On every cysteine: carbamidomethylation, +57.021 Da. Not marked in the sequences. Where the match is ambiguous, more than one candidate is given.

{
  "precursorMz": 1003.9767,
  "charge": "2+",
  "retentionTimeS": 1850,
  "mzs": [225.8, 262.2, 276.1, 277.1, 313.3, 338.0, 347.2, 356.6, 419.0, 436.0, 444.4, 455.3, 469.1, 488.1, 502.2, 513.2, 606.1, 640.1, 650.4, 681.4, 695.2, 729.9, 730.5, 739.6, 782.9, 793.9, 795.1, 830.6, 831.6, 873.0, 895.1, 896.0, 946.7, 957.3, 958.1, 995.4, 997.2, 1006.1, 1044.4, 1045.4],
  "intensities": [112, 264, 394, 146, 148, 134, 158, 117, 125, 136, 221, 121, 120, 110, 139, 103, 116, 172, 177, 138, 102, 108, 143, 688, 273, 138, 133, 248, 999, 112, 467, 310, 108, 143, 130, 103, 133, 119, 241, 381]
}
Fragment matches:
mz,ion
338.0,y2
347.2,b3
444.4,b4
469.1,y3
513.2,b5-H2O
606.1,y4
640.1,y10^2
895.1,y15^2
957.3,y7
1044.4,y8
Best candidate: AFKPSPTAYSYTSHMYR - 99%
Molecular formula: C92H131N23O26S; Monoisotopic mass: 2005.9356 Da; Bond coverage: 9 of 16; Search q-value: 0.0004; Source protein: Aminopyrimidine aminohydrolase (tenA, P25052); Protein positions: 102-118; Residues whose order the peaks leave open: A1-F2, S5-T7, A8-Y9, Y11-S13, Y16-R17

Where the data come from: Sample source (organism): Bacillus subtilis subsp. subtilis NCIB 3610 = ATCC 6051 = DSM 10. Cell pellets lysed in 6 M guanidine HCl with heating, methanol precipitation, reduction/alkylation (TCEP/CAA) in urea, overnight trypsin digestion, Strata-X desalting; peptides analysed by nanoLC-MS/MS on Orbitrap instruments. Experimental condition: strain: NCIB 3610; material: pellicle biofilm cells; time: 32 h. Proteolysis: trypsin. Peptides were fragmented with HCD. Fragment masses are of low resolution, good to about 0.5 m/z.